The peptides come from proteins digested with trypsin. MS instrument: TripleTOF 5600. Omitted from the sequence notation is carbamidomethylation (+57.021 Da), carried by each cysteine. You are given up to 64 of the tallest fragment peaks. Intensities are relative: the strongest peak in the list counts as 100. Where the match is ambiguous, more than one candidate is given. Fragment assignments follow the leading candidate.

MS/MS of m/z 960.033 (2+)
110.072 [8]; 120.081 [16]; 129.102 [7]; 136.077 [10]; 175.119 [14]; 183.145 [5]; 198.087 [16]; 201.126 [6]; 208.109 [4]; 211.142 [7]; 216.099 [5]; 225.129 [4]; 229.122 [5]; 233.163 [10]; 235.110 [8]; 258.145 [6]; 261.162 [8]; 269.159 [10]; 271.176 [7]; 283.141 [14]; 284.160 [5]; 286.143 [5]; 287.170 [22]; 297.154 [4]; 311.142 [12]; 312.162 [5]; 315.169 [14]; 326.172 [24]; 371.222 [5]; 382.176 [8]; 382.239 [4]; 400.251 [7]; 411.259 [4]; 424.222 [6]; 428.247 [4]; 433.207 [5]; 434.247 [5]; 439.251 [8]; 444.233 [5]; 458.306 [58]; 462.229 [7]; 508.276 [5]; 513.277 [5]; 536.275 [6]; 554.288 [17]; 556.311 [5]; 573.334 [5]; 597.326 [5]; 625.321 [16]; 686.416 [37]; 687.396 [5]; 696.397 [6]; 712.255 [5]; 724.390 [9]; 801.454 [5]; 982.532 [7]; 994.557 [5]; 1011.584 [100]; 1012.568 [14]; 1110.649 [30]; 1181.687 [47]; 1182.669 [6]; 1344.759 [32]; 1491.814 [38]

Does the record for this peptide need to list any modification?
No modification to report.

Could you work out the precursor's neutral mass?
1918.051 Da [(m/z − 1.00728) × 2].

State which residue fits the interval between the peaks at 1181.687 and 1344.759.
The gap equals 163.072 and corresponds to tyrosine (Y), which has a residue mass of 163.063.

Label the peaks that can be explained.
175.119 is y1, 458.306 is y4, 573.334 is y5, 686.416 is y6, 801.454 is y7, 1011.584 is y9, 1110.649 is y10, 1181.687 is y11, 1344.759 is y12, 1491.814 is y13, 216.099 is b3, 315.169 is b4, 428.247 is b5, 271.176 is y2-NH3, 556.311 is y5-NH3, 994.557 is y9-NH3, 198.087 is b3-H2O, 297.154 is b4-H2O, 287.170 is a4, 211.142 is int PL, 233.163 is int IF-CO, 258.145 is int TGV, 261.162 is int IF, 326.172 is int PLD, 382.176 is int FYA, 424.222 is int IFY, 439.251 is int PLDL, 625.321 is int PLDLDA, 120.081 is Imm-F, 136.077 is Imm-Y

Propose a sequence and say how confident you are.
GTGVIFYAVPLDLDAVLR (near certain)

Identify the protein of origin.
Jacalin-type lectin domain-containing protein (A0A5F9DT24), residues 194 to 211; it is shared, with other genes numbering 1.

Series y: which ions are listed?
y1, y4, y5, y6, y7, y9, y10, y11, y12 and y13.

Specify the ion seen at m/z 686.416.
m/z 686.416 = y6; the last 6 residues (LDAVLR), charge 1+.